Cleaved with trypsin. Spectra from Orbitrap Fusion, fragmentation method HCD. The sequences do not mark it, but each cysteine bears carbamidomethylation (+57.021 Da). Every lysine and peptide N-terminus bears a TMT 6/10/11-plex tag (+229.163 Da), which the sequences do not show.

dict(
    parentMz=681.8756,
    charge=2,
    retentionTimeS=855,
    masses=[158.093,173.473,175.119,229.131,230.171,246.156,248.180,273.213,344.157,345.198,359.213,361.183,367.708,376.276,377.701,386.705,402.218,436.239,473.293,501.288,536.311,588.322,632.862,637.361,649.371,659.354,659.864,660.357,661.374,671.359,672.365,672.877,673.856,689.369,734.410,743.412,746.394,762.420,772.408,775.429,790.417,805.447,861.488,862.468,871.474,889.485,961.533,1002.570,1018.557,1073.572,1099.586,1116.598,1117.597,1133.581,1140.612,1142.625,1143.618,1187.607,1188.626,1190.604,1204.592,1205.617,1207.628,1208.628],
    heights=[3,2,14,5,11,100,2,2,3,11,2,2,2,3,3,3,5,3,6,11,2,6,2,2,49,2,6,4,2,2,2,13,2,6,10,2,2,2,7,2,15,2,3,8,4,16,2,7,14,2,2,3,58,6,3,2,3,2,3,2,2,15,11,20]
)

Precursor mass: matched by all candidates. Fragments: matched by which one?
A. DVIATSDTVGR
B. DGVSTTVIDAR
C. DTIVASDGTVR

Candidate B. A count of matched b and y ions gives 4 for A, 17 for B and 4 for C.

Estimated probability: 99%
Peak labels:
m/z 246.156: y(2)
m/z 1117.597: b(9)
m/z 889.485: b(7)
m/z 790.417: b(6)
m/z 175.119: y(1)
m/z 1018.557: y(10)
m/z 672.877: prec-H2O(2+)
m/z 230.171: cleaved tag
m/z 345.198: b(1)
m/z 501.288: b(3)
m/z 862.468: y(8)
m/z 1002.570: b(8)
m/z 772.408: b(6)-H2O
m/z 473.293: a(3)
m/z 588.322: b(4)
m/z 689.369: b(5)
m/z 402.218: b(2)
m/z 229.131: y(2)-NH3
m/z 871.474: b(7)-H2O
m/z 1188.626: b(10)
m/z 158.093: y(1)-NH3
m/z 344.157: y(3)-NH3
m/z 861.488: a(7)
m/z 1099.586: b(9)-H2O
m/z 775.429: y(7)
m/z 961.533: y(9)
m/z 671.359: b(5)-H2O
m/z 762.420: a(6)
m/z 361.183: y(3)
m/z 661.374: a(5)